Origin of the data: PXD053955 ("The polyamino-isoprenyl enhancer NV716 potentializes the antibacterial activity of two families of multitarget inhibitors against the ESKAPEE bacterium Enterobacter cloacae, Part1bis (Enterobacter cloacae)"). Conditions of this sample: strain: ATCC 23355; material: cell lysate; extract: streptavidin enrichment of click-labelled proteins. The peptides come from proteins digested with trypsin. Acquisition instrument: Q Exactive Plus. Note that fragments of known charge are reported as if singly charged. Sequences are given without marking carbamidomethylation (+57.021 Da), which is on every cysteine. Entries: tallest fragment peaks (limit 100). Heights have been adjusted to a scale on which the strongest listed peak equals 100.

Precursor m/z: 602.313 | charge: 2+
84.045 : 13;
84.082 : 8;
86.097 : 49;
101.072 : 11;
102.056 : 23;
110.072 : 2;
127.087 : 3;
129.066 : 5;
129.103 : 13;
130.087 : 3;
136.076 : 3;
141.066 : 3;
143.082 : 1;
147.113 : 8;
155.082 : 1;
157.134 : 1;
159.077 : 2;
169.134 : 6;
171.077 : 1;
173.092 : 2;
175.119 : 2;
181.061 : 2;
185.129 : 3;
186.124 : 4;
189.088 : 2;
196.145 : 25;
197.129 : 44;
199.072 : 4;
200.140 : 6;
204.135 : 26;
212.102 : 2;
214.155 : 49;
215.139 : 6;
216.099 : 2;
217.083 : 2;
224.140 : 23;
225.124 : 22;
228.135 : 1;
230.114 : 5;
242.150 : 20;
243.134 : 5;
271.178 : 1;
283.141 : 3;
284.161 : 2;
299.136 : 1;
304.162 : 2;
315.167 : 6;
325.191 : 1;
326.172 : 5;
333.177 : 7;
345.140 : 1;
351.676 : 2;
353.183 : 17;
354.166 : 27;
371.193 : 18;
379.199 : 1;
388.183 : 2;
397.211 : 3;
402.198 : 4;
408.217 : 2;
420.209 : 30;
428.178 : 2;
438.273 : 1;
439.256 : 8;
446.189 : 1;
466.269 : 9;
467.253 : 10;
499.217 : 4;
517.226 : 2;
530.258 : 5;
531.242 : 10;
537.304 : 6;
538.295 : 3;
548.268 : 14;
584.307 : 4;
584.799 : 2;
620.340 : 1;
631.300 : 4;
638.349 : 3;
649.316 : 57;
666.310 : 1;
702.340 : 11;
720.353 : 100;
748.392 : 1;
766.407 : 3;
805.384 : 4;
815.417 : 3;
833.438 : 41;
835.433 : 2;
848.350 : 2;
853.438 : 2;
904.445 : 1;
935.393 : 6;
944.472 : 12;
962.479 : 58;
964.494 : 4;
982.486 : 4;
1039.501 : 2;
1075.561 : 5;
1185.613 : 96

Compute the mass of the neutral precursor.
First m/z − 1.00728, then × 2: 1202.611 Da.

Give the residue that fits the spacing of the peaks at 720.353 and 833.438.
That is a gap of 113.085, so it matches leucine or isoleucine (L/I) (residue mass 113.084).

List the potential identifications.
QLEIATQSEGK
Assignment confidence: high

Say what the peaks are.
y7 (720.35), y9 (962.48), y6 (649.32), imm(L/I) (86.10), a2 (214.16), y8 (833.44), y4 (420.21), b3-NH3 (354.17), y2 (204.14), b2-H2O (224.14), imm(E) (102.06), b2-NH3 (225.12), b2 (242.15), b3 (371.19), b3-H2O (353.18), y5 (548.27), y1-H2O (129.10), imm(E-H2O) (84.05), y9-H2O (944.47), y7-H2O (702.34), a1 (101.07), b4-NH3 (467.25), y5-NH3 (531.24), b4-H2O (466.27), imm(K-NH3) (84.08), y1 (147.11), y3 (333.18), b5-H2O (537.30), y3-H2O (315.17), int. LE-CO (215.14), int. LE (243.13), y5-H2O (530.26), int. TQ (230.11), y10 (1075.56), y6-H2O (631.30), y2-H2O (186.12), int. SE-H2O (199.07), b9-H2O (982.49), y4-H2O (402.20), y1-NH3 (130.09), b6-H2O (638.35), b7-H2O (766.41), int. IA (185.13), int. QS (216.10), int. SE (217.08), int. ATQS (388.18), int. AT (173.09), b10-H2O (1039.50), int. TQ-H2O (212.10), int. SE-CO (189.09), y8-H2O 2+ (408.22), y7-H2O 2+ (351.68), b8-H2O (853.44), int. IA-CO (157.13), int. AT-H2O (155.08), int. QSE (345.14), int. TQSE (446.19)

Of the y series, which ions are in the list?
y1, y2, y3, y4, y5, y6, y7, y8, y9 and y10.

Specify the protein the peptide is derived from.
Chaperone protein ClpB (clpB, A0A7H8UE04), residues 512 to 522.

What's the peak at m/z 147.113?
Assignment for m/z 147.113: y1, i.e. the last residue (K), charge 1+.

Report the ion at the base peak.
The ion y7 accounts for m/z 720.353: the last 7 residues (ATQSEGK), charge 1+.